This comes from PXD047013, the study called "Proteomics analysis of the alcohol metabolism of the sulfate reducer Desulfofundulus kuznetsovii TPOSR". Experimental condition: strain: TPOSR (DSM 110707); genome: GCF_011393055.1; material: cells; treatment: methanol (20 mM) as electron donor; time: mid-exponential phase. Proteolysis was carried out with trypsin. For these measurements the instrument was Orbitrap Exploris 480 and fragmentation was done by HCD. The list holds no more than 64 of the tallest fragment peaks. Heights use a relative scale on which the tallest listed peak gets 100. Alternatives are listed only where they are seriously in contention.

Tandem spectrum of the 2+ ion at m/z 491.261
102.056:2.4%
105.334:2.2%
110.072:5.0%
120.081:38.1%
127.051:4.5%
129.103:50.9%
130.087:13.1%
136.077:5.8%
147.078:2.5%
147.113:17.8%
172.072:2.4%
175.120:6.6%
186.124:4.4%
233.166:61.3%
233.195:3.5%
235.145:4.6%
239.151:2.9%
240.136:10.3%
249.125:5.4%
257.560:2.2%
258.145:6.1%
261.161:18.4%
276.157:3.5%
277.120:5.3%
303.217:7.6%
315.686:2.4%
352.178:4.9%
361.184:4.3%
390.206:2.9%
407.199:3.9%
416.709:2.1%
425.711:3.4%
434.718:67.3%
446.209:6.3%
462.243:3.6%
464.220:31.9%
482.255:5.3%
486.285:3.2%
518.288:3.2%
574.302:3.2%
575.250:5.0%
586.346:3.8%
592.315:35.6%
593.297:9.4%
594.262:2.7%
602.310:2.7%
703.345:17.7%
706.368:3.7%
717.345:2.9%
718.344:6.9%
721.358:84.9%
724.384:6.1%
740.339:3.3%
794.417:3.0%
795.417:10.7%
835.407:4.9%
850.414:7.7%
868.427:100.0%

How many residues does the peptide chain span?
Residues: 8.

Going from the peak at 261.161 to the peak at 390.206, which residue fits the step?
Measured gap 129.045 versus residue mass 129.043: a match to glutamate (E).

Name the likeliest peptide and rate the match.
1. IFEKGMEK (confidence 99%)

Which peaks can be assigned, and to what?
102.056 = E immonium; 120.081 = F immonium; 129.103 = y1-H2O; 130.087 = y1-NH3; 147.113 = y1; 186.124 = internal KG; 233.166 = a2; 249.125 = internal FE-CO; 258.145 = y2-H2O; 261.161 = b2; 276.157 = y2; 277.120 = internal FE; 352.178 = y6-H2O^2+; 361.184 = y6^2+; 390.206 = b3; 407.199 = y3; 425.711 = y7-H2O^2+; 434.718 = y7^2+; 446.209 = y4-H2O; 464.220 = y4; 482.255 = precursor-H2O^2+; 574.302 = y5-H2O; 592.315 = y5; 703.345 = y6-H2O; 706.368 = b6; 721.358 = y6; 835.407 = b7; 850.414 = y7-H2O; 868.427 = y7

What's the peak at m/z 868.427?
The ion y7 gives the peak at m/z 868.427; it corresponds to the last 7 residues (FEKGMEK), charge 1+.

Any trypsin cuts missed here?
1 altogether: after K4.

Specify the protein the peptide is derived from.
DUF4351 domain-containing protein (SAMN02745219_02153, A0A1M6HZT2, Desulfofundulus thermosubterraneus), residues 246 to 253.

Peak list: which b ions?
b2, b3, b6 and b7.